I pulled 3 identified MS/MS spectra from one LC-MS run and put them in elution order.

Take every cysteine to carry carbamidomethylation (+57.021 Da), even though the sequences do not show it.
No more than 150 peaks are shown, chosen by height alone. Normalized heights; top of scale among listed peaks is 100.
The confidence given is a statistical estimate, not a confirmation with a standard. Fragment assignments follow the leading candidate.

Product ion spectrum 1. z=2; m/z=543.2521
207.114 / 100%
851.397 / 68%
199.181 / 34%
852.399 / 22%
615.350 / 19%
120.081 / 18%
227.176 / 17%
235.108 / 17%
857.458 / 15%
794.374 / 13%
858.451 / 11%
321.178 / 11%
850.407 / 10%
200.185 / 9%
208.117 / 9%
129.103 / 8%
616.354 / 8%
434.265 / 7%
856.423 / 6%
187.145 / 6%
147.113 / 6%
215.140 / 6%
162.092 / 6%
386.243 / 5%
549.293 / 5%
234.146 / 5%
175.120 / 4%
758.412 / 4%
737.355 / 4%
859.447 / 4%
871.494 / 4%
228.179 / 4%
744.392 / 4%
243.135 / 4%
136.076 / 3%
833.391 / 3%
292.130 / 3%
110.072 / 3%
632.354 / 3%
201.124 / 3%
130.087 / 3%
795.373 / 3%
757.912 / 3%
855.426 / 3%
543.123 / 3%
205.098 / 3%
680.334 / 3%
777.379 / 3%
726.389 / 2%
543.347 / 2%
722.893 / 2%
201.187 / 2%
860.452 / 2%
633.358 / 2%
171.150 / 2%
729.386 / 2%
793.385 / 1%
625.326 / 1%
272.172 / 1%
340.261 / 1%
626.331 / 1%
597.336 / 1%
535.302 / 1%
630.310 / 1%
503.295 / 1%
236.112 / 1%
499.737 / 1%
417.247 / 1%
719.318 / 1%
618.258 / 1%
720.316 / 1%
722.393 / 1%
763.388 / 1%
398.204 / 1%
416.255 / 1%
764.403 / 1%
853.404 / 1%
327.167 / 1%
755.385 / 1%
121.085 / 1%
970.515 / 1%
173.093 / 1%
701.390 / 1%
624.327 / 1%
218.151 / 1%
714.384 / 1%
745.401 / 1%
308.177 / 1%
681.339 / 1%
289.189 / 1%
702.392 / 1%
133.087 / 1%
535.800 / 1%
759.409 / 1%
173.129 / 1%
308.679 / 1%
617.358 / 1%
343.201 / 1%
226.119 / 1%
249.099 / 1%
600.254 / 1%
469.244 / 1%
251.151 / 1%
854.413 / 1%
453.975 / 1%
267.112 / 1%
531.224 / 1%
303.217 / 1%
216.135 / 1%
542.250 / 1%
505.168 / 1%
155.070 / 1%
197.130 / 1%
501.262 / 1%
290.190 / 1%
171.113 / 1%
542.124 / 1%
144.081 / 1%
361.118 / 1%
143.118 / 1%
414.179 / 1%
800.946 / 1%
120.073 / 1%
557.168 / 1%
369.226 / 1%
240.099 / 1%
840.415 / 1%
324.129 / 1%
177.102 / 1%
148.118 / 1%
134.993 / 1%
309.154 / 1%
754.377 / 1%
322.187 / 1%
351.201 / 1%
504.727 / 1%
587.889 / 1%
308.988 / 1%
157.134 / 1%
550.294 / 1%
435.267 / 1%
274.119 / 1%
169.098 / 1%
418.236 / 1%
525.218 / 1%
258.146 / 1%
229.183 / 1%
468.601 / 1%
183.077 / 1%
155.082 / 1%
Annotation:
207.114: a2
851.397: y9
852.399: y9 13C
120.081: immonium F
235.108: b2
794.374: y8
321.178: y3
208.117: a2 13C
129.103: y1-H2O
434.265: y4
147.113: y1
549.293: y5
234.146: y2
737.355: y7
833.391: y9-H2O
292.130: b3
201.124: internal LS
130.087: y1-NH3
795.373: y8 13C
205.098: internal FG
680.334: y6
236.112: b2 13C
499.737: y10++
416.255: y4-H2O
853.404: y9 13C2
121.085: immonium F 13C
681.339: y6 13C
173.129: internal LS-CO
854.413: y9 13C3
216.135: y2-H2O
361.118: internal GGMN[+0.9840]
177.102: internal FG-CO
148.118: y1 13C
550.294: y5 13C
435.267: y4 13C
274.119: b3-H2O
Putative peptide: SFGGGMN[+0.9840]LSSK 99%
Calculated mass: 1084.4859 Da
Error: +3.4 ppm
Cleavages seen: 10 of 10

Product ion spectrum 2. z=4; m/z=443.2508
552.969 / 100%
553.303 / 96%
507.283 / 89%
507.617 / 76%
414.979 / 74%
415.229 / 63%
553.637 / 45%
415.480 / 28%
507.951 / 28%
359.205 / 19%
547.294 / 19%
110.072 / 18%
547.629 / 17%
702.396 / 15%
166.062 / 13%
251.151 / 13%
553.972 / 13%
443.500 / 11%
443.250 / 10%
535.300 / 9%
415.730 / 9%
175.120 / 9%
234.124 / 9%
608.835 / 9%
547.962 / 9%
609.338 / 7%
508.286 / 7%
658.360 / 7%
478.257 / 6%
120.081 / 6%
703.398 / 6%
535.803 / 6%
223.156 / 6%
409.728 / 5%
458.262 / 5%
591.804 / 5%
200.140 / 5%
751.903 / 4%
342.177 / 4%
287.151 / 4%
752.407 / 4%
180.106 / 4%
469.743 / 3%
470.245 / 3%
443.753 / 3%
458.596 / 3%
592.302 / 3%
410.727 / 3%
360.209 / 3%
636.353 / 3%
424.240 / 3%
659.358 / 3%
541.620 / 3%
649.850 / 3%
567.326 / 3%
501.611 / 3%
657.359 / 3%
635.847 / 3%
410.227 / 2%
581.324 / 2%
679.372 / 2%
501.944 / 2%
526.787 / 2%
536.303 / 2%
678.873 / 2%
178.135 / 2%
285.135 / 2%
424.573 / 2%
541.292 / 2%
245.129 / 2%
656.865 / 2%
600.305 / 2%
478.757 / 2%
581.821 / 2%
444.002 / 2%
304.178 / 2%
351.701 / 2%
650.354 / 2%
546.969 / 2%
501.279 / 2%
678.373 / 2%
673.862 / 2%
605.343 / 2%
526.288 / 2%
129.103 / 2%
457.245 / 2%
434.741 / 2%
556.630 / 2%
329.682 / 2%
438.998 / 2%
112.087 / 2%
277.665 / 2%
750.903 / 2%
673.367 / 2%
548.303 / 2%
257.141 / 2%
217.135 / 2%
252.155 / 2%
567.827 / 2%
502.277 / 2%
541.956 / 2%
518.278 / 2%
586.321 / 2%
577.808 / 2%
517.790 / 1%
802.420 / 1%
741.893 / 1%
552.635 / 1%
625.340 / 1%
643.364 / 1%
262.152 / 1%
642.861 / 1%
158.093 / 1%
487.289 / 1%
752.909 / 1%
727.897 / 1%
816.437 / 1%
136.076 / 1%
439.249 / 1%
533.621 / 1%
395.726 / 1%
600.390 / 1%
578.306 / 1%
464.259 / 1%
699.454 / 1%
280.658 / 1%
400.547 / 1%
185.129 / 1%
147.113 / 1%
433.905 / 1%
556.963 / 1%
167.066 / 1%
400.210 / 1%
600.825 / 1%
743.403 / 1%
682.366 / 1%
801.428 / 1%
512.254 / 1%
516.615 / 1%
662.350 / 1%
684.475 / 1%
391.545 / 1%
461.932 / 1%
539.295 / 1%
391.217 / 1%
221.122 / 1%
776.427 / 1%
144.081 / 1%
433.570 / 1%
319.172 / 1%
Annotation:
552.969: y13+++
553.303: y13+++ 13C
507.283: y12+++
507.617: y12+++ 13C
414.979: y13++++
415.229: y13++++ 13C
553.637: y13+++ 13C2
415.480: y13++++ 13C2
507.951: y12+++ 13C2
359.205: y3
110.072: immonium H
702.396: y6
251.151: b2
553.972: y13+++ 13C3
443.500: p++++ 13C
443.250: p++++
535.300: y9++
415.730: y13++++ 13C3
175.120: y1
608.835: y10++
609.338: y10++ 13C
508.286: y12+++ 13C3
478.257: y8-NH3++
120.081: immonium F
703.398: y6 13C
535.803: y9++ 13C
223.156: a2
458.262: y11+++
751.903: y12-NH3++
342.177: y3-NH3
752.407: y12-NH3++ 13C
180.106: y3++
443.753: p++++ 13C2
458.596: y11+++ 13C
360.209: y3 13C
679.372: y11-NH3++ 13C2
526.787: y9-NH3++
536.303: y9++ 13C2
678.873: y11-NH3++ 13C
285.135: internal HF
245.129: y2-NH3
656.865: b10++
478.757: y8-NH3++ 13C
444.002: p++++ 13C3
304.178: internal FR
351.701: y6++
678.373: y11-NH3++
605.343: y5
526.288: b8-NH3++
112.087: immonium R-NH3
277.665: b4++
548.303: internal FRFP
257.141: internal HF-CO
252.155: b2 13C
262.152: y2
158.093: y1-NH3
752.909: y12-NH3++ 13C2
Putative peptide: IHFRFPNRPFVPSR 99%
Calculated mass: 1768.9638 Da
Error: +5.8 ppm
Cleavages seen: 11 of 13

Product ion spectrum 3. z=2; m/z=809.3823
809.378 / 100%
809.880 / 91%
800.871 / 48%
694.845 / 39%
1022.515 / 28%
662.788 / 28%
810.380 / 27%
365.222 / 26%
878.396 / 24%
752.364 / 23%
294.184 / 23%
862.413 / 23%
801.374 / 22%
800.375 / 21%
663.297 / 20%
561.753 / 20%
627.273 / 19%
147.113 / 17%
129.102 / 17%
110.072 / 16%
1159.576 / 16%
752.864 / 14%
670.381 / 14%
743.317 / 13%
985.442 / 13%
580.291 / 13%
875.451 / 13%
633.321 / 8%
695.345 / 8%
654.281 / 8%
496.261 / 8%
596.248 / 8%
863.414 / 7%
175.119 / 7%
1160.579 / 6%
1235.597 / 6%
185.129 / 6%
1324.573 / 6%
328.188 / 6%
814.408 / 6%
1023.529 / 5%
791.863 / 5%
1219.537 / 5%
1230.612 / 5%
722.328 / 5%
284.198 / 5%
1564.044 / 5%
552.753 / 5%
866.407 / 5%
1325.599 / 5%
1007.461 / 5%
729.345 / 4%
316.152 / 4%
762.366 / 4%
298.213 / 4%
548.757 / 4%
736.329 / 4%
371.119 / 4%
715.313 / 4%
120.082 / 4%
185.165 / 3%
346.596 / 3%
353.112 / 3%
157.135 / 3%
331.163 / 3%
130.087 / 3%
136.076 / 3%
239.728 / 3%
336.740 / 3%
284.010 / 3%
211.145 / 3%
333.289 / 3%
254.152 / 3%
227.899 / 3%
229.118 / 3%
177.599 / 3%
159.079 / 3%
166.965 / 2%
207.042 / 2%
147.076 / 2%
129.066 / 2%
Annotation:
809.378: p++
809.880: p++ 13C
800.871: p-NH3++
694.845: y12++
1022.515: y8
662.788: b12++
810.380: p++ 13C2
365.222: y3
752.364: y13++
294.184: y2
801.374: p-NH3++ 13C
800.375: p-H2O++
561.753: b10++
627.273: b11++
147.113: y1
129.102: y1-H2O
110.072: immonium H
1159.576: y9
752.864: y13++ 13C
743.317: b7
985.442: b9
580.291: y9++
875.451: y7
633.321: y5
695.345: y12++ 13C
654.281: b12-NH3++
496.261: y4
596.248: b6
1160.579: y9 13C
1324.573: b12
1230.612: y10
552.753: b10-H2O++
762.366: y6
736.329: b13++
371.119: b4-NH3
715.313: a7
120.082: immonium F
130.087: y1-NH3
159.079: internal GT
Putative peptide: NN[+0.9840]GTAHFLEHMAFK 98%
Calculated mass: 1616.7406 Da
Error: +5.9 ppm
Cleavages seen: 12 of 13

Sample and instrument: The origin of the sample is Homo sapiens. The proteins were cleaved with trypsin. Tandem mass spectra were obtained by HCD.